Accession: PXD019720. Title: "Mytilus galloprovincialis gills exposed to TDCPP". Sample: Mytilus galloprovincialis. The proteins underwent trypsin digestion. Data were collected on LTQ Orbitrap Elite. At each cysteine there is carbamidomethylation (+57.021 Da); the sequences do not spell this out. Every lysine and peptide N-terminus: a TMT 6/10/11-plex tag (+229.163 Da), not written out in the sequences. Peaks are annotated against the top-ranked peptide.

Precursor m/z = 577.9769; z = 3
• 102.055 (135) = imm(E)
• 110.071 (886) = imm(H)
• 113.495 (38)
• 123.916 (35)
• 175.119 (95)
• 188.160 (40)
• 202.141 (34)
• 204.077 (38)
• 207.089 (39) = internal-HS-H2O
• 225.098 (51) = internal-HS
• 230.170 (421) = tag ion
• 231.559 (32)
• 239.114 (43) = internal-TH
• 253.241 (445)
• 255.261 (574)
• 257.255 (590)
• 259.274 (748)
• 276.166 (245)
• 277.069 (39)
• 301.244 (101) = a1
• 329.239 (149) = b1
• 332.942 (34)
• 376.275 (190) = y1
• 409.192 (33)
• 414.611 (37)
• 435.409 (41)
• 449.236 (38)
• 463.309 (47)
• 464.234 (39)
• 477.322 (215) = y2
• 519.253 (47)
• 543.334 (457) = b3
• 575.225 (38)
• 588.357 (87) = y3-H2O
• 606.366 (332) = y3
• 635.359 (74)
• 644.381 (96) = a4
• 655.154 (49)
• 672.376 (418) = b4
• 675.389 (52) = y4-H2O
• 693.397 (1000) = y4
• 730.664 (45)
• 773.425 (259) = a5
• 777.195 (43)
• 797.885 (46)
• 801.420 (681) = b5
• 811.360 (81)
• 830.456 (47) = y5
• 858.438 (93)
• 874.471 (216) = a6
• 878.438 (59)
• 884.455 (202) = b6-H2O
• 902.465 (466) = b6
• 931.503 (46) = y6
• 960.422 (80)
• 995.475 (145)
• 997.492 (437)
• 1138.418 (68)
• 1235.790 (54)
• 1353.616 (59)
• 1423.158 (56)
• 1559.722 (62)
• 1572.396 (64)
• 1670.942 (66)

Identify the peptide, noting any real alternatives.
VVDEETHSETK (0.99)

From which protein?
Receptor-interacting serine/threonine-protein kinase 1 (MGAL_10B040088, A0A8B6D6Q9), residues 350 to 360.

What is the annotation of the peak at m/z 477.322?
m/z 477.322 = y2; the last 2 residues (TK), charge 1+.

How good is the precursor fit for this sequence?
Compared with the calculated m/z (577.9770), the error amounts to -0.2 ppm.